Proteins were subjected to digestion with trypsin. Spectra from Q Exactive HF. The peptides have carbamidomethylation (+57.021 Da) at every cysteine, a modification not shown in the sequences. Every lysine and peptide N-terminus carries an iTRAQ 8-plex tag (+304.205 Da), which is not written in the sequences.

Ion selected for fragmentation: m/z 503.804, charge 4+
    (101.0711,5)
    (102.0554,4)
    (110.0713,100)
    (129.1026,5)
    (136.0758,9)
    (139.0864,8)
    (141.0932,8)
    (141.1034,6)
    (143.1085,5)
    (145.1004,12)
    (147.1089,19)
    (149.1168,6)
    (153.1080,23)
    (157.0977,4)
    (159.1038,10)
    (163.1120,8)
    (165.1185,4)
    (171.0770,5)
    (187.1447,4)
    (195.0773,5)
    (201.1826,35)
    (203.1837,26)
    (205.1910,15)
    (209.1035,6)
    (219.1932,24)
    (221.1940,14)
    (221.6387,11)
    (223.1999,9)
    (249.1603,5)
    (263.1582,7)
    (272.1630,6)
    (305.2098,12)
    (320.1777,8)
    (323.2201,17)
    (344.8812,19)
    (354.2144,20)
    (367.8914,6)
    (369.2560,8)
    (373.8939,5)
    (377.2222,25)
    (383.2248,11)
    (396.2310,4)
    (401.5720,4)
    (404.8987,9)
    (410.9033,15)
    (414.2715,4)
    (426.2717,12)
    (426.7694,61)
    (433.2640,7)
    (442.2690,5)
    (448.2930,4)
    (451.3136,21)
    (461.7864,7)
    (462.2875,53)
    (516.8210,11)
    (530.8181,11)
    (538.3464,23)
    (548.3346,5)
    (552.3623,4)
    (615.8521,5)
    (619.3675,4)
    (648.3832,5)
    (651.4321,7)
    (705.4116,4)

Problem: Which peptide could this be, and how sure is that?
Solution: KDAHSTLLSK (confidence 90%)

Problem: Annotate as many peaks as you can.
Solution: immonium H 110.0713, cleaved tag 305.2098, b4 3+ 354.2144, b1 2+ 369.2560, b5 3+ 383.2248, b2 2+ 426.7694, y1 451.3136, b3 2+ 462.2875, b4 2+ 530.8181, y2 538.3464, b6-H2O 2+ 615.8521, y3 651.4321